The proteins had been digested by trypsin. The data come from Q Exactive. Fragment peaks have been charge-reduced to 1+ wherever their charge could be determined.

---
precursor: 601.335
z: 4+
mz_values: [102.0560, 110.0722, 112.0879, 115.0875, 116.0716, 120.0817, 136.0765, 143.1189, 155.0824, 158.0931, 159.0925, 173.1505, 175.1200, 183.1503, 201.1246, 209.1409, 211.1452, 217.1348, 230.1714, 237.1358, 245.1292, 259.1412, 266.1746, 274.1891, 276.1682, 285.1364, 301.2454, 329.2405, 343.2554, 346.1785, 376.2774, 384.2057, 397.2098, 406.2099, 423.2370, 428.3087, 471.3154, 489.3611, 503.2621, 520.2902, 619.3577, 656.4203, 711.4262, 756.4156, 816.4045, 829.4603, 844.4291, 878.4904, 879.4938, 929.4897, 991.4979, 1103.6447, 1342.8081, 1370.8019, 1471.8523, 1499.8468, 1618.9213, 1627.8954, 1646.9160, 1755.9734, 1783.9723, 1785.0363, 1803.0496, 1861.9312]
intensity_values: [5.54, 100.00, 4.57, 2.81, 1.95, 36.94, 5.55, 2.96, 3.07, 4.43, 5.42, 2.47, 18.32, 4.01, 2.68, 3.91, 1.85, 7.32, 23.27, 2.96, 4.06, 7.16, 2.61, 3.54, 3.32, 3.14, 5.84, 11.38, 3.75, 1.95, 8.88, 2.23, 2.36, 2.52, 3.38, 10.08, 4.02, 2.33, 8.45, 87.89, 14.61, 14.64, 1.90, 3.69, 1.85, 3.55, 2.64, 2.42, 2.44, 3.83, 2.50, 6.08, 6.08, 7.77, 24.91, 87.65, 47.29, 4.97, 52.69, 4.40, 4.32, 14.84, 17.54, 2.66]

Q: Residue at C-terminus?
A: That is arginine (R).

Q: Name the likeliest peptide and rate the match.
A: [TMT6plex]-VVIDFSGRPGLEFHVPFTR
Probability correct: 99%

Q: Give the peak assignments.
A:
ion	m/z
Imm-E	102.06
Imm-H	110.07
Imm-R-17	112.09
Imm-F	120.08
internal PG	155.08
y(1)-17	158.09
y(1)	175.12
internal HV-28	209.14
internal PF-28	217.13
cleaved tag	230.17
internal HV	237.14
internal PF	245.13
y(2)-17	259.14
y(2)	276.17
internal FH	285.14
a(1)	301.25
b(1)	329.24
internal PFT	346.18
internal FHV	384.21
internal PGLE	397.21
y(3)-17	406.21
y(3)	423.24
b(2)	428.31
y(4)-17	503.26
y(4)	520.29
y(5)	619.36
b(4)	656.42
y(6)	756.42
b(8)	1103.64
a(11)	1342.81
b(11)	1370.80
a(12)	1471.85
b(12)	1499.85
a(13)	1618.92
b(13)	1646.92
a(14)	1755.97
b(14)	1783.97
y(16)	1861.93

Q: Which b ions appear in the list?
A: b1, b2, b4, b8, b11, b12, b13 and b14.

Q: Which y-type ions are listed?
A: y1, y2, y3, y4, y5, y6 and y16.

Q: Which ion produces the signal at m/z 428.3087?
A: m/z 428.3087 = b(2); the first 2 residues (VV), charge 1+.

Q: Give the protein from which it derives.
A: Imidazoleglycerol-phosphate dehydratase (hisB, Q0K689), residues 105 to 123.